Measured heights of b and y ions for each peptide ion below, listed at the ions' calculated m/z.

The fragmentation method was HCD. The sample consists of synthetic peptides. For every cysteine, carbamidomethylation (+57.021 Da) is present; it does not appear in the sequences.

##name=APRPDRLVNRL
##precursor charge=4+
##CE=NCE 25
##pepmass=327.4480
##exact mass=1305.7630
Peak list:
x:132.102 h:1 ion:y1
x:328.198 h:1 ion:y8+++
x:347.193 h:1 ion:b6++
x:380.232 h:4 ion:y9+++
x:385.753 h:3 ion:y6++
x:392.563 h:1 ion:b10+++
x:402.246 h:1 ion:y3
x:412.583 h:100 ion:y10+++
x:443.267 h:1 ion:y7++
x:491.793 h:4 ion:y8++
x:501.314 h:1 ion:y4
x:614.398 h:1 ion:y5

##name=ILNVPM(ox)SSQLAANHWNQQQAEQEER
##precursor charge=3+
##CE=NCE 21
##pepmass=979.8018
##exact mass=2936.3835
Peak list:
x:175.119 h:1 ion:y1
x:227.175 h:7 ion:b2
x:304.162 h:1 ion:y2
x:341.218 h:31 ion:b3
x:433.204 h:1 ion:y3
x:440.287 h:31 ion:b4
x:537.340 h:1 ion:b5
x:561.263 h:1 ion:y4
x:630.284 h:1 ion:y10++
x:684.375 h:1 ion:b6
x:690.305 h:1 ion:y5
x:761.342 h:1 ion:y6
x:771.407 h:1 ion:b7
x:791.853 h:1 ion:y12++
x:839.922 h:1 ion:b15++
x:848.875 h:1 ion:y13++
x:884.393 h:1 ion:y14++
x:889.401 h:1 ion:y7
x:919.912 h:1 ion:y15++
x:976.454 h:1 ion:y16++
x:1017.460 h:1 ion:y8
x:1040.483 h:1 ion:y17++
x:1083.999 h:1 ion:y18++
x:1089.031 h:1 ion:b19++
x:1099.582 h:1 ion:b10
x:1127.515 h:2 ion:y19++
x:1189.071 h:1 ion:b21++
x:1201.033 h:2 ion:y20++
x:1249.559 h:100 ion:y21++
x:1259.561 h:1 ion:y10
x:1299.094 h:5 ion:y22++
x:1356.115 h:9 ion:y23++
x:1445.640 h:1 ion:y11

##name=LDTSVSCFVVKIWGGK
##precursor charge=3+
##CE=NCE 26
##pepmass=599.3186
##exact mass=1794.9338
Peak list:
x:147.113 h:2 ion:y1
x:229.118 h:43 ion:b2
x:261.156 h:8 ion:y3
x:330.166 h:7 ion:b3
x:417.198 h:2 ion:b4
x:447.235 h:8 ion:y4
x:560.319 h:7 ion:y5
x:597.329 h:11 ion:y10++
x:640.845 h:61 ion:y11++
x:688.414 h:10 ion:y6
x:690.379 h:45 ion:y12++
x:733.895 h:55 ion:y13++
x:768.400 h:2 ion:b13++
x:784.419 h:100 ion:y14++
x:787.482 h:9 ion:y7
x:841.932 h:60 ion:y15++
x:886.551 h:8 ion:y8
x:1033.619 h:6 ion:y9
x:1280.682 h:5 ion:y11

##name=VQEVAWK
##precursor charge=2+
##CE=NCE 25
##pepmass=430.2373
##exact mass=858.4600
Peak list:
x:147.113 h:7 ion:y1
x:228.134 h:39 ion:b2
x:252.152 h:1 ion:y4++
x:333.192 h:15 ion:y2
x:357.177 h:8 ion:b3
x:380.703 h:12 ion:y6++
x:404.229 h:17 ion:y3
x:456.245 h:2 ion:b4
x:503.298 h:16 ion:y4
x:527.282 h:1 ion:b5
x:632.340 h:100 ion:y5
x:713.362 h:1 ion:b6
x:760.399 h:41 ion:y6

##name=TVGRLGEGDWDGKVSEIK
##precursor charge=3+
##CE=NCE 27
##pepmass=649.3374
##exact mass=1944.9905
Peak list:
x:147.113 h:48 ion:y1
x:201.123 h:33 ion:b2
x:260.197 h:100 ion:y2
x:352.221 h:4 ion:y6++
x:380.732 h:41 ion:y7++
x:414.246 h:7 ion:b4
x:438.245 h:15 ion:y8++
x:443.225 h:5 ion:b9++
x:476.271 h:15 ion:y4
x:531.285 h:73 ion:y9++
x:536.265 h:5 ion:b10++
x:575.340 h:27 ion:y5
x:588.798 h:4 ion:y10++
x:593.778 h:7 ion:b11++
x:617.309 h:61 ion:y11++
x:622.289 h:7 ion:b12++
x:686.336 h:15 ion:b13++
x:703.435 h:4 ion:y6
x:710.341 h:4 ion:y13++
x:713.394 h:20 ion:b7
x:735.870 h:17 ion:b14++
x:760.456 h:32 ion:y7
x:766.883 h:4 ion:y14++
x:779.386 h:22 ion:b15++
x:843.908 h:89 ion:b16++
x:873.444 h:53 ion:y16++
x:875.483 h:28 ion:y8
x:885.442 h:76 ion:b9
x:900.450 h:24 ion:b17++
x:922.979 h:5 ion:y17++
x:1061.563 h:6 ion:y9
x:1071.522 h:9 ion:b10
x:1186.549 h:31 ion:b11
x:1243.570 h:9 ion:b12

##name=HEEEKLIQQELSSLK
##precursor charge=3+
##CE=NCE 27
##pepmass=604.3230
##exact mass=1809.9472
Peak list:
x:147.113 h:39 ion:y1
x:260.197 h:12 ion:y2
x:267.109 h:45 ion:b2
x:347.229 h:11 ion:y3
x:383.690 h:24 ion:b6++
x:396.151 h:7 ion:b3
x:402.727 h:2 ion:y7++
x:434.261 h:19 ion:y4
x:440.232 h:38 ion:b7++
x:466.756 h:12 ion:y8++
x:504.261 h:14 ion:b8++
x:523.298 h:12 ion:y9++
x:525.194 h:12 ion:b4
x:547.345 h:21 ion:y5
x:568.291 h:8 ion:b9++
x:579.840 h:3 ion:y10++
x:632.812 h:21 ion:b10++
x:643.888 h:6 ion:y11++
x:653.289 h:24 ion:b5
x:676.388 h:27 ion:y6
x:689.354 h:14 ion:b11++
x:708.409 h:15 ion:y12++
x:732.870 h:13 ion:b12++
x:766.373 h:20 ion:b6
x:772.930 h:65 ion:y13++
x:776.386 h:16 ion:b13++
x:804.446 h:58 ion:y7
x:832.928 h:10 ion:b14++
x:837.451 h:100 ion:y14++
x:879.457 h:15 ion:b7
x:932.505 h:55 ion:y8
x:1007.516 h:4 ion:b8
x:1045.589 h:22 ion:y9
x:1158.673 h:6 ion:y10

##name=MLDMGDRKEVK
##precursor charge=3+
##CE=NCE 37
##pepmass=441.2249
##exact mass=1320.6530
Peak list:
x:147.113 h:100 ion:y1
x:245.132 h:6 ion:b2
x:246.181 h:32 ion:y2
x:330.214 h:3 ion:y5++
x:360.159 h:3 ion:b3
x:416.238 h:6 ion:y7++
x:481.758 h:25 ion:y8++
x:503.319 h:4 ion:y4
x:539.271 h:21 ion:y9++
x:595.814 h:9 ion:y10++
x:659.420 h:9 ion:y5
x:774.447 h:3 ion:y6
x:831.468 h:22 ion:y7
x:947.444 h:2 ion:b8
x:962.509 h:11 ion:y8
x:1077.536 h:9 ion:y9